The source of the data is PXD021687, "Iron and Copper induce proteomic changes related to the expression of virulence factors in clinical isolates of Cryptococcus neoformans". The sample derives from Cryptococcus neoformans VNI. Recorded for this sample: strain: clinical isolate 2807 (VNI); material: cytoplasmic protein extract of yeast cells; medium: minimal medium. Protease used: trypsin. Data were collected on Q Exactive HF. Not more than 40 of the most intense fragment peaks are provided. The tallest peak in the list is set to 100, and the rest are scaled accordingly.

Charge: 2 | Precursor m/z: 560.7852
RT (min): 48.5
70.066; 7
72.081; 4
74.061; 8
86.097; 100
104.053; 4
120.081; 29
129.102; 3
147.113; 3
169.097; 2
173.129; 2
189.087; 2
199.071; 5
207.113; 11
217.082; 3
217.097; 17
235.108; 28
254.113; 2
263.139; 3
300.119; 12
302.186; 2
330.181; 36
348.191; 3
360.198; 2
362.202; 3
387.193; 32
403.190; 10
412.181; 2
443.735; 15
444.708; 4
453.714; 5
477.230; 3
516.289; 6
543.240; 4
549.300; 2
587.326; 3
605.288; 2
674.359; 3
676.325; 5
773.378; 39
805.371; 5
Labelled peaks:
147.113 y1+
362.202 y3+
477.230 y4+
605.288 y5+
676.325 y6+
773.378 y7+
387.193 y7++
443.735 y8++
235.108 b2+
348.191 b3+
129.102 y1-H2O+
217.097 b2-H2O+
330.181 b3-H2O+
207.113 a2+
169.097 internal PA
412.181 internal PAQD
70.066 imm P
86.097 imm L/I
120.081 imm F
Potential peptides:
1. FSLPAQDQSK (99%)
Modified residues: none | Calculated monoisotopic mass: 1119.5560 Da | Explained intensity: 79% | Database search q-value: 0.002 | Protein match: Inositol-3-phosphate synthase (INO1, J9VYL3) | Organism: Cryptococcus neoformans | Measured neutral mass: 1119.556 Da